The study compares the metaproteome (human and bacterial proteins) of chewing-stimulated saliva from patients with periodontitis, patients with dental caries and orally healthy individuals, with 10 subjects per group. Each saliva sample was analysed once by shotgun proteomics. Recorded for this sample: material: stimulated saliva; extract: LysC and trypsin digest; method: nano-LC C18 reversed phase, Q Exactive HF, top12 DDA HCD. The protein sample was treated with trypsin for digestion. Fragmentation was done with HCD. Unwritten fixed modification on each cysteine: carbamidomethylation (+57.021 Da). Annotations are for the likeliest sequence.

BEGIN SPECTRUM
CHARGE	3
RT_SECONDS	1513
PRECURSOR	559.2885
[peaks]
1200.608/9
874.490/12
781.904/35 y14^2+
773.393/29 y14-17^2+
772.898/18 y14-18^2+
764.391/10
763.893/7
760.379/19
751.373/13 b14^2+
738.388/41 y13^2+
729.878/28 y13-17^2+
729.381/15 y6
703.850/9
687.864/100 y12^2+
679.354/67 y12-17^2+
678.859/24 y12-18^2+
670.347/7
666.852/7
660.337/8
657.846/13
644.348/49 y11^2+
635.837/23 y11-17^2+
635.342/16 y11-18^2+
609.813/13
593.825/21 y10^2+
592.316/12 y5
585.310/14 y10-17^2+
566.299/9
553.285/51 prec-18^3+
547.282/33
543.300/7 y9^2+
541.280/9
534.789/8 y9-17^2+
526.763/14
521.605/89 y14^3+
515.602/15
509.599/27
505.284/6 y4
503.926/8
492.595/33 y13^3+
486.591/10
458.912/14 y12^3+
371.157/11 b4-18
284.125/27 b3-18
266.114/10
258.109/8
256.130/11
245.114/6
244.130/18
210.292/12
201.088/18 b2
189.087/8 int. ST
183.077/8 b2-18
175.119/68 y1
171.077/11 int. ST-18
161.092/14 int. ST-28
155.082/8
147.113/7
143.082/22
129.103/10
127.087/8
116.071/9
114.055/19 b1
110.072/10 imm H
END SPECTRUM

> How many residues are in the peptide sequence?
15 amino acid residues.

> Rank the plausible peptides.
[+42.0106]-ASTSTTIRSHSSSRR [near certain]